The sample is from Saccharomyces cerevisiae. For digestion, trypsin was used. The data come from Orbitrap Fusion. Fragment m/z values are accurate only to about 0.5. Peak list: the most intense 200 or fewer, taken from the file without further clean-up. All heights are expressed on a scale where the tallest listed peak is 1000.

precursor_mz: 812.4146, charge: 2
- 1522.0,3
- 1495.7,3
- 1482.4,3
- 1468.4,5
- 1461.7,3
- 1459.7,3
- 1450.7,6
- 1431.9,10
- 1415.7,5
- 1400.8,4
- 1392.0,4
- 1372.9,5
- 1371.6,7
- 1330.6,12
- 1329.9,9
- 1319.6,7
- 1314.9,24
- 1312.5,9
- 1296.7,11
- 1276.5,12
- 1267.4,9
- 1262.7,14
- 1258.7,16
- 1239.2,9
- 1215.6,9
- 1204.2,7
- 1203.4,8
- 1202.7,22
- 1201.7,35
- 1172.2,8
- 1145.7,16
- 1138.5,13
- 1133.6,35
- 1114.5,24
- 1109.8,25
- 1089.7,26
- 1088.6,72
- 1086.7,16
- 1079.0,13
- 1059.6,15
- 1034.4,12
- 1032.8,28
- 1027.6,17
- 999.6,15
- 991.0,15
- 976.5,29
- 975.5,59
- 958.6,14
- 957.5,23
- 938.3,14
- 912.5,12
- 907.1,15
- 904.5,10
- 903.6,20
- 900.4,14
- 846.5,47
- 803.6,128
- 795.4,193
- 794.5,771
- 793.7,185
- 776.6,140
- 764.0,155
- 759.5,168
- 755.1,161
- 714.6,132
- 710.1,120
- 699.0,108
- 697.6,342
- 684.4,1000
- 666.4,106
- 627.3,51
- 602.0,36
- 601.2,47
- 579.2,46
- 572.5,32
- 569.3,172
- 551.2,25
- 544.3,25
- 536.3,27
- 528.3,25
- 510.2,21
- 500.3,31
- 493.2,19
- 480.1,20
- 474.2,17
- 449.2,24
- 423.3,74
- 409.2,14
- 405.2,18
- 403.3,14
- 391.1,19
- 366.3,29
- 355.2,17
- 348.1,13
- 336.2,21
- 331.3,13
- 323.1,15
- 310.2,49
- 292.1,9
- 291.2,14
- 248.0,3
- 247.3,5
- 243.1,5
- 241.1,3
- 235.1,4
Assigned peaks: y7 (846.5), y8 (975.5), y9 (1088.6), y10 (1201.7), y11 (1314.9), y12++ (755.1), b2 (310.2), b3 (423.3), b4 (536.3), b9 (1133.6), y6-H2O++ (366.3), y8-H2O (957.5), precursor-H2O++ (803.6), y8-H2O M+1 (958.6), y9 M+1 (1089.7), y10 M+1 (1202.7)
Sequences that fit:
1) DH[Carbamidomethyl]LIIEPEEEKSK (long shot, 25%)
2) D[Carbamidomethyl]HLIIEPEEEKSK (long shot, 10%)
3) [Carbamidomethyl]-DHLIIEPEEEKSK (long shot, 5%)
The fragments leave the site open.